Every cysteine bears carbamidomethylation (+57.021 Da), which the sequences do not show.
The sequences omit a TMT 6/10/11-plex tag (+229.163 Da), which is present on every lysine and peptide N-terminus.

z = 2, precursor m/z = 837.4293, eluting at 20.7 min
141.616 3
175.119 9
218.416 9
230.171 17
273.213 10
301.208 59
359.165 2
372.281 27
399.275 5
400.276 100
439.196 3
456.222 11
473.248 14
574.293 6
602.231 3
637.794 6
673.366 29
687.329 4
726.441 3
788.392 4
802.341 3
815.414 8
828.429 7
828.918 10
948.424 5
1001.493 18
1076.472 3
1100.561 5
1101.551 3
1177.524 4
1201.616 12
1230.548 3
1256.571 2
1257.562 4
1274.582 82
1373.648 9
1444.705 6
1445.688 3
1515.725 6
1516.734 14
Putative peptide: AVPTQCDVTPNSR (confidence 99%)
Molecular formula: C66[13C]4H117N20[15N]O24S
Error: +2.1 ppm
Matched intensity: 87%
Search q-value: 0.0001
Protein: Lysosomal alpha-glucosidase (Gaa, Q6P7A9)
Taxon: Rattus norvegicus
Precursor neutral mass: 1672.844 Da
Order not shown by the fragments: P10-S12
Fragment ions:
141.616 3 ?
175.119 9 y1
218.416 9 ?
230.171 17 intact tag
273.213 10 a1
301.208 59 b1
359.165 2 y3-NH3
372.281 27 a2
399.275 5 ?
400.276 100 b2
439.196 3 ?
456.222 11 y4-NH3
473.248 14 y4
574.293 6 y5
602.231 3 ?
637.794 6 y11^2
673.366 29 y6
687.329 4 y12^2
726.441 3 b5
788.392 4 y7
802.341 3 ?
815.414 8 ?
828.429 7 parent-H2O^2
828.918 10 parent-NH3^2
948.424 5 y8
1001.493 18 b7
1076.472 3 y9
1100.561 5 b8
1101.551 3 ?
1177.524 4 y10
1201.616 12 b9
1230.548 3 ?
1256.571 2 y11-H2O
1257.562 4 y11-NH3
1274.582 82 y11
1373.648 9 y12
1444.705 6 ?
1445.688 3 ?
1515.725 6 ?
1516.734 14 ?

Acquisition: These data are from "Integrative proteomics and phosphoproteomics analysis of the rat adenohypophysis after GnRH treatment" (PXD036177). Species of origin: Rattus norvegicus. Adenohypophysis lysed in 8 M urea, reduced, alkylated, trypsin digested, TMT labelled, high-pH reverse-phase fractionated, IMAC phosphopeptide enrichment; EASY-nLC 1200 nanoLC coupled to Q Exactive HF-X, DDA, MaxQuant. Recorded for this sample: material: adenohypophysis; multiplexed conditions: negative control and GnRH (gonadorelin) treated. Enzyme used for proteolysis: trypsin. Tandem mass spectra were obtained by HCD.